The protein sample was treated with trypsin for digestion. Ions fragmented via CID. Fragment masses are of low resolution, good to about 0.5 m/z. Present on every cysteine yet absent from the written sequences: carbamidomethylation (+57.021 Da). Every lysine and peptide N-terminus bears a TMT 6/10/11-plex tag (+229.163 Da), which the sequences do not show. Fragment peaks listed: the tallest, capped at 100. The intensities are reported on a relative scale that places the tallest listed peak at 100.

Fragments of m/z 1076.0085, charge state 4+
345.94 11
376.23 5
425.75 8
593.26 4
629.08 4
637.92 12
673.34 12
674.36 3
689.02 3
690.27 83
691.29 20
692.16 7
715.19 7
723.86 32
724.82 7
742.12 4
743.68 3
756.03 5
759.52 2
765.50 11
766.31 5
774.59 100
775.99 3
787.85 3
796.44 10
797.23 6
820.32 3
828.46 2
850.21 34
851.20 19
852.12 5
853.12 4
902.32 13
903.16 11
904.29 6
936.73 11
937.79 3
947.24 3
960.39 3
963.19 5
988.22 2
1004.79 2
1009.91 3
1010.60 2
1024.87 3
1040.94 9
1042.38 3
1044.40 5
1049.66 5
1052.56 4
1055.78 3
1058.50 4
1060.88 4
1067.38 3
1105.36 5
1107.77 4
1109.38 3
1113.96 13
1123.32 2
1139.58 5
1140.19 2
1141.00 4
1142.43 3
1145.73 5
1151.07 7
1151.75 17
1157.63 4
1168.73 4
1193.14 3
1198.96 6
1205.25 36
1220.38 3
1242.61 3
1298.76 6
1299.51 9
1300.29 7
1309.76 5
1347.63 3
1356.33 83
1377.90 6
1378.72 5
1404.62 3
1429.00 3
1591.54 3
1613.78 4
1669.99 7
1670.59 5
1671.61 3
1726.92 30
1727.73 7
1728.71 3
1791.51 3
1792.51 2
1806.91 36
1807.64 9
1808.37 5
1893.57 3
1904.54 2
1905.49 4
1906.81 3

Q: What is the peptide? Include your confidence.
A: RPDTSETEEATTPCPFCQFLLPECELLCPGCK (secure)

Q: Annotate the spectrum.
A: 376.23 (y(1) +K), 593.26 (y(3) +GC), 690.27 (y(4) +P), 345.94 (y(4)²⁺), 850.21 (y(5) +C), 963.19 (y(6) +L), 1205.25 (y(8) +EL), 1591.54 (y(11) +PEC), 796.44 (y(11)²⁺), 637.92 (b(9)²⁺), 723.86 (b(11)²⁺ +AT), 774.59 (b(12)²⁺ +T), 1024.87 (b(16)²⁺), 1242.61 (b(19)²⁺ +CQF), 1299.51 (b(20)²⁺ +L), 765.50 (b(12)-H2O²⁺), 673.34 (b(10)²⁺ or y(4)-NH3), 691.29 (y(4) iso1), 851.20 (y(5) iso1)

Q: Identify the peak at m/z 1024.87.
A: Ion b(16)²⁺ is the peak at m/z 1024.87: the first 16 residues (RPDTSETEEATTPCPF), charge 2+.

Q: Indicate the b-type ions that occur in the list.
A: b9, b11, b12, b16, b19 and b20.

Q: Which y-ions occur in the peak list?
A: y1, y3, y4, y5, y6, y8 and y11.